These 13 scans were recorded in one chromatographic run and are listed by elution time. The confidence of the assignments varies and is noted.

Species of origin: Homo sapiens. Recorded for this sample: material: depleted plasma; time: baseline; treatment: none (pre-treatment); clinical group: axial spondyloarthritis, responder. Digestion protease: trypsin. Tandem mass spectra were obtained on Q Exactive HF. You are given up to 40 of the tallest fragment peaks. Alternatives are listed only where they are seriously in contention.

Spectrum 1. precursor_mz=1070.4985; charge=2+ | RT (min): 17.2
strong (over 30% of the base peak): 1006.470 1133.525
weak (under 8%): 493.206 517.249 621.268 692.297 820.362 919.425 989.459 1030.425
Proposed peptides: unassigned

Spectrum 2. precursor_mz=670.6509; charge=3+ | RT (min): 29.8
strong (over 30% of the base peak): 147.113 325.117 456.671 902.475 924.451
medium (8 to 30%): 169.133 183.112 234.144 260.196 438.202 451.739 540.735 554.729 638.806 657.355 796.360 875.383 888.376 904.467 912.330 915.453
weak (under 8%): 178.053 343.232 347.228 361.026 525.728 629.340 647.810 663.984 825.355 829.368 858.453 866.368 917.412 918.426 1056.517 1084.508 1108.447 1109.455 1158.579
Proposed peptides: {"SGQSEDRQPVPGQQMTLK plus an aluminium ion in place of three protons (+23.958 Da), site not determined": 0.40}
Matched peaks:
y1 +K 147.113
y2 +L 260.196
y8 902.475
y8^2 451.739
b8 912.330
b8^2 456.671
b10 +PV 1108.447
b10^2 554.729
b15^2 825.355
y3-H2O 343.232
y16-H2O^2 924.451
b10 13C 1109.455

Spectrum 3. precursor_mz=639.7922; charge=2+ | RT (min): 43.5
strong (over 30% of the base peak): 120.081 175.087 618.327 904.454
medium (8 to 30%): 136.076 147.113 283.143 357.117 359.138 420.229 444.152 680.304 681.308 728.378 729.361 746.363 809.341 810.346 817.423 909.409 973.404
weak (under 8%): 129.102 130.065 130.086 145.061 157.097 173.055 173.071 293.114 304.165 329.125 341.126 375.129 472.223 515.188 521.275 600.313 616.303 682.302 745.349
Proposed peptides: {"DGW(+15.99)SAQPTC(+57.02)IK": 0.90}
Matched peaks:
y1 +K 147.113
y3 +C(+57.02)I 420.229
y4 +T 521.275
y5 +P 618.327
y7 +AQ 817.423
y8 +S 904.454
b2 +DG 173.055
b3 +W(+15.99) 375.129
y1-H2O 129.102
y1-NH3 130.086
y5-H2O 600.313
y6-H2O 728.378
y6-NH3 729.361
b3-H2O 357.117
b4-H2O 444.152
b5-H2O 515.188
a2 145.061
int(PTC(+57.02)-H2O) 341.126
int(PTC(+57.02)) 359.138
int(PTC(+57.02)I) 472.223

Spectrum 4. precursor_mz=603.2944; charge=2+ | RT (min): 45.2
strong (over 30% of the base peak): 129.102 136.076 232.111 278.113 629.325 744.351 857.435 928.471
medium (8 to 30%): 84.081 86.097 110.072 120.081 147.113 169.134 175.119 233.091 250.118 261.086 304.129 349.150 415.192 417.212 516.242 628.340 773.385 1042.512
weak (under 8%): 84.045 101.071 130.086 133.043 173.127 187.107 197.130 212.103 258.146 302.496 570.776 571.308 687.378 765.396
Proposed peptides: {"YNALDLTN(-17.03)NGK": 0.35, "YNALDLTNN(-17.03)GK": 0.35}
The doubt is over which residue is modified.
Matched peaks (best match):
y1 +K 147.113
y4 +N(-17.03)NG 415.192
y5 +T 516.242
y6 +L 629.325
y7 +D 744.351
y8 +L 857.435
y9 +A 928.471
y10 +N 1042.512
b2 +YN 278.113
b3 +A 349.150
y1-H2O 129.102
y1-NH3 130.086
y2-NH3 187.107
b2-NH3 261.086
b7-H2O 773.385
a2 250.118
immonium K-NH3 84.081
immonium L/I 86.097
immonium Y 136.076

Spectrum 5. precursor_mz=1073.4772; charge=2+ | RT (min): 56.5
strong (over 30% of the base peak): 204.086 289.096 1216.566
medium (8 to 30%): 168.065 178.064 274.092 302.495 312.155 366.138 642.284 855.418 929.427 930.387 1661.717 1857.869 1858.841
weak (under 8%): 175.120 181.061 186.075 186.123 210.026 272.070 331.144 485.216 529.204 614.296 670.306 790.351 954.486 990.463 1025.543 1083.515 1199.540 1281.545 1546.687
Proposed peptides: {"C(+57.02)QPVDC(+57.02)GIPESIENGKVED": 0.90}
Matched peaks:
y7 790.351
y9 +SI 990.463
y11 +PE 1216.566
y14 +C(+57.02)GI 1546.687
y15 +D 1661.717
y17 +PV 1857.869
y17^2 929.427
b2 +C(+57.02)Q 289.096
b4 +PV 485.216
b8 930.387
y11-NH3 1199.540
b2-NH3 272.070
int(GK) 186.123
int(PVD) 312.155
int(C(+57.02)GI) 331.144
int(PVDC(+57.02)G) 529.204
int(PESIEN) 670.306

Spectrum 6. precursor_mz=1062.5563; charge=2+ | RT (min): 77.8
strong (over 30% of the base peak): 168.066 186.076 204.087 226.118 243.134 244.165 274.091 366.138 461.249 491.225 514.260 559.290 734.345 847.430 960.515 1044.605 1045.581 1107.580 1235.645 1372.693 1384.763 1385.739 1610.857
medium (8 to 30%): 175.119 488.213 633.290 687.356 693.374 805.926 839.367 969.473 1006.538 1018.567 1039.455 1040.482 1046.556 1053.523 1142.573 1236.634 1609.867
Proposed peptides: {"VVNNSPQPQ(+0.98)N(+0.98)VVFDVQIPK": 0.20, "VVNNSPQPQN(+0.98)VVFDVQ(+0.98)IPK": 0.10}
The doubt is over which residue is modified.
Matched peaks (best match):
y2 +PK 244.165
y9 1044.605
y12 +PQ(+0.98)N(+0.98) 1385.739
y12^2 693.374
y14 +PQ 1610.857
y14^2 805.926
b5 514.260

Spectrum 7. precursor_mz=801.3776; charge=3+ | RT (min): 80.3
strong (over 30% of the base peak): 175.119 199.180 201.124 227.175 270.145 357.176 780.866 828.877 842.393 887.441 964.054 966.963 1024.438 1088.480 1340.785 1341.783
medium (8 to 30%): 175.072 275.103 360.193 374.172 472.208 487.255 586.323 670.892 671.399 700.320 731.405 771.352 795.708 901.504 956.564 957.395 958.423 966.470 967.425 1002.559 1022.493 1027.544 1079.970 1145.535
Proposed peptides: {"LLQDEFPGIPSPLDAAVEC(+57.02)HR with a potassium ion in place of a proton (+37.956 Da); the site is not settled": 0.40}
Matched peaks:
y1 +R 175.119
y3 +C(+57.02)H 472.208
y5 +VE 700.320
y6 +A 771.352
y7 +A 842.393
y19^2 1088.480
b2 +LL 227.175
y19-NH3^2 1079.970
a2 199.180
p-NH3^3 795.708
int(DAAV) 357.176
int(EFP) 374.172

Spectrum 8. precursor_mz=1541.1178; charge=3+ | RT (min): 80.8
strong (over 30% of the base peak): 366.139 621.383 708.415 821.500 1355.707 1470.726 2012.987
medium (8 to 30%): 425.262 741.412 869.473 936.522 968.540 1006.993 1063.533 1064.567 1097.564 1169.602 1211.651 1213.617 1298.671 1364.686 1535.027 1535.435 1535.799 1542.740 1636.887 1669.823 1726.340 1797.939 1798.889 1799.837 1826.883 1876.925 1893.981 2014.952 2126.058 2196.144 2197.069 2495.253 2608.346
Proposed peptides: {"VLSLAQEQVGGSPEKLQETSNWLLSQQQADGSFQDLSPVIHR picked at isotope +1": 0.90}
Matched peaks:
y3 +IHR 425.262
y5 +PV 621.383
y6 +S 708.415
y7 +L 821.500
y8 +D 936.522
y9 +Q 1064.567
y10 +F 1211.651
y11 +S 1298.671
y12 +G 1355.707
y13 +D 1470.726
y15 +QA 1669.823
y18 +SQQ 2012.987
y18^2 1006.993
y19 +L 2126.058
y19^2 1063.533
y30^2 1726.340
y33^2 +GGS 1826.883
b7 741.412
b8 +Q 869.473
b9 +V 968.540
b12 +GGS 1169.602
b16 1636.887
b18 +QE 1893.981
b21 +TSN 2196.144
b23 +WL 2495.253
b24 +L 2608.346

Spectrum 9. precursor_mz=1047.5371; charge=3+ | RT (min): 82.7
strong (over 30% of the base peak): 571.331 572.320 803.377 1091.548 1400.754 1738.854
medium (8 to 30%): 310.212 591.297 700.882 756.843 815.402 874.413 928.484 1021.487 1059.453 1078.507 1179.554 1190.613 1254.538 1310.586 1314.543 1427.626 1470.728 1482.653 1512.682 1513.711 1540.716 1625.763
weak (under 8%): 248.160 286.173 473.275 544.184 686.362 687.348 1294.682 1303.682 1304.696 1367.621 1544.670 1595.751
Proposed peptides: {"VVSMDENFHPLNELIPLVYIQ(+0.98)DPKGNR picked at isotope +2": 0.55, "VVSMDENFHPLNELIPLVYIQDPKGN(+0.98)R picked at isotope +2": 0.35}
Matched peaks (best match):
y5 571.331
y6 +D 686.362
y7 +Q(+0.98) 815.402
y8 +I 928.484
y9 +Y 1091.548
y10 +V 1190.613
y11 +L 1303.682
y12 +P 1400.754
y12^2 700.882
y25^2 1470.728
b3 +VVS 286.173
b9 1059.453
b13 1512.682
b13^2 756.843
b14 +L 1625.763
b15 +I 1738.854
int(PLV) 310.212
int(PLVY) 473.275
y11 13C 1304.696

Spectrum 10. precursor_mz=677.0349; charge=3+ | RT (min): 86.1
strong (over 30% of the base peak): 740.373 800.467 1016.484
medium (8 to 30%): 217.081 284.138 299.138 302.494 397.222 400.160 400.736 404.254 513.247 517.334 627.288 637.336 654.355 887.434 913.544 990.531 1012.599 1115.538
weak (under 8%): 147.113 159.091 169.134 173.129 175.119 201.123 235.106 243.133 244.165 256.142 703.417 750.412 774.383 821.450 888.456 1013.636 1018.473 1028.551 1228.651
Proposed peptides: {"DFHINLFQ(+0.98)VLPWLKEK picked at isotope +1": 0.90}
Matched peaks:
y1 +K 147.113
y3 +KE 404.254
y4 +L 517.334
y5 +W 703.417
y6 +P 800.467
y6^2 400.736
y7 +L 913.544
b3 +DFH 400.160
b4 +I 513.247
b5 +N 627.288
b6 +L 740.373
b7 +F 887.434
b8 +Q(+0.98) 1016.484
b9 +V 1115.538
b10 +L 1228.651
a2 235.106
int(PW-CO) 256.142
int(PW) 284.138
int(LPW) 397.222
immonium W 159.091

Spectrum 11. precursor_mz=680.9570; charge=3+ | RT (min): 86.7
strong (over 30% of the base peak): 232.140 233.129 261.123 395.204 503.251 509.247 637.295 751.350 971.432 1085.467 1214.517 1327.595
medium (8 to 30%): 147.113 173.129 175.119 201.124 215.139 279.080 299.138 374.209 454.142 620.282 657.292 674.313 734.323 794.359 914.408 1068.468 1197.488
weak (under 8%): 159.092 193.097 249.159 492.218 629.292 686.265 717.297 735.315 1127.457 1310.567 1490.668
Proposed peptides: {"C(+39.99)YFPYLENGYNQNYGR": 0.70}
Matched peaks:
y1 +R 175.119
y2 +G 232.140
y3 +Y 395.204
y4 +N 509.247
y5 +Q 637.295
y6 +N 751.350
y7 +Y 914.408
y8 +G 971.432
y9 +N 1085.467
y10 +E 1214.517
y11 +L 1327.595
y12 +Y 1490.668
y13^2 +P 794.359
b3 +C(+39.99)YF 454.142
b9 1127.457
y4-NH3 492.218
y5-NH3 620.282
y6-NH3 734.323
y10-NH3 1197.488
y11-NH3 1310.567
a2 279.080
int(PY-CO) 233.129
int(PY) 261.123
int(PYL) 374.209
int(PYLE) 503.251
int(PYLENG) 674.313

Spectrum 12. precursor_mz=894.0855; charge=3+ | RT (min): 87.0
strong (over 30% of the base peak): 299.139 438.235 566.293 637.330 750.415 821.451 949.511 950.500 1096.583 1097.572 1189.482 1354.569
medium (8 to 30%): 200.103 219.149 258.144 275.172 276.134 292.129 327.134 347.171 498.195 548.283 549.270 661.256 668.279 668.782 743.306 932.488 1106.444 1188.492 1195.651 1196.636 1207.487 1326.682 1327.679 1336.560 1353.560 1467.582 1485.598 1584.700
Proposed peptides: {"YYGGGYGSTQ(+0.98)ATFMVFQALAQYQK": 0.90}
Matched peaks:
y2 +QK 275.172
y3 +Y 438.235
y4 +Q 566.293
y5 +A 637.330
y6 +L 750.415
y7 +A 821.451
y8 +Q 949.511
y9 +F 1096.583
y10 +V 1195.651
y11 +M 1326.682
b2 +YY 327.134
b5 +GGG 498.195
b6 +Y 661.256
b11 1106.444
b12 +T 1207.487
b13 +F 1354.569
b14 +M 1485.598
y2-NH3 258.144
y4-H2O 548.283
y4-NH3 549.270
y8-NH3 932.488
b12-H2O 1189.482
b14-H2O 1467.582
a2 299.139
int(QA) 200.103
int(FQ) 276.134
int(QY) 292.129
int(FQA) 347.171
y11 13C 1327.679

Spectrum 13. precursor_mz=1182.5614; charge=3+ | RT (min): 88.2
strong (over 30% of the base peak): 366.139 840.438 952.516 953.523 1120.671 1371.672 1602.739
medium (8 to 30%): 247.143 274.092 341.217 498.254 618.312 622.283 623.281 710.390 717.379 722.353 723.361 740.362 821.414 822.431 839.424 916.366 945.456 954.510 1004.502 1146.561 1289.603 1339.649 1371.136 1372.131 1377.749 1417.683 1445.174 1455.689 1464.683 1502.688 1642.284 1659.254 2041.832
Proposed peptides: {"VQLSNDFDEYIM(+15.99)AIEQ(+0.98)TIKSGSDEVQVGQQR picked at isotope +1": 0.60}
Matched peaks:
y12 1289.603
y13 +K 1417.683
y17^2 945.456
y24^2 1371.136
y28^2 1602.739
y29^2 +L 1659.254
b3 +VQL 341.217